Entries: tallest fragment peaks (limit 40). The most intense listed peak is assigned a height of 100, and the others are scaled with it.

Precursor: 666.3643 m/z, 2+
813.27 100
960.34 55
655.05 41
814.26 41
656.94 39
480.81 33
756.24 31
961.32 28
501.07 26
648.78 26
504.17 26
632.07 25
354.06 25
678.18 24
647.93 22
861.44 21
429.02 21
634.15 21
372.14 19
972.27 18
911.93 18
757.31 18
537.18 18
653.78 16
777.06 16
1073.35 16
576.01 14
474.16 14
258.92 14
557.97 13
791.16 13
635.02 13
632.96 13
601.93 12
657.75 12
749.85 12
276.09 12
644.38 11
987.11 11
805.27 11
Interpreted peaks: 756.24 (y7) | 813.27 (y8 +G) | 960.34 (y9 +F) | 480.81 (y9++) | 1073.35 (y10 +I) | 537.18 (y10++) | 601.93 (y11++ +E) | 258.92 (b2 +EE) | 372.14 (b3 +I) | 576.01 (b5 +FG) | 354.06 (b3-H2O) | 501.07 (b4-H2O) | 557.97 (b5-H2O) | 655.05 (b6-H2O) | 656.94 (precursor-H2O++) | 757.31 (y7 isotope) | 814.26 (y8 isotope) | 961.32 (y9 isotope)
Putative IDs:
1) EEIFGPVQAITK, probable
Elemental formula: C61H98N14O19; Calculated monoisotopic mass: 1330.7133 Da; Share of listed intensity explained: 59%; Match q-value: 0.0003; From protein: Aldehyde dehydrogenase domain-containing protein (KP509_01G030900, A0A8T2VBX4); Measured neutral mass: 1330.714 Da; Residues whose order the peaks leave open: P6-K12

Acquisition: The sample was prepared from Ceratopteris richardii. The sample: run type: fraction series; material: frond extract; extract: native extract, size exclusion chromatography. The protease here was trypsin. The data come from Orbitrap Fusion. Fragment masses are of low resolution, good to about 0.5 m/z.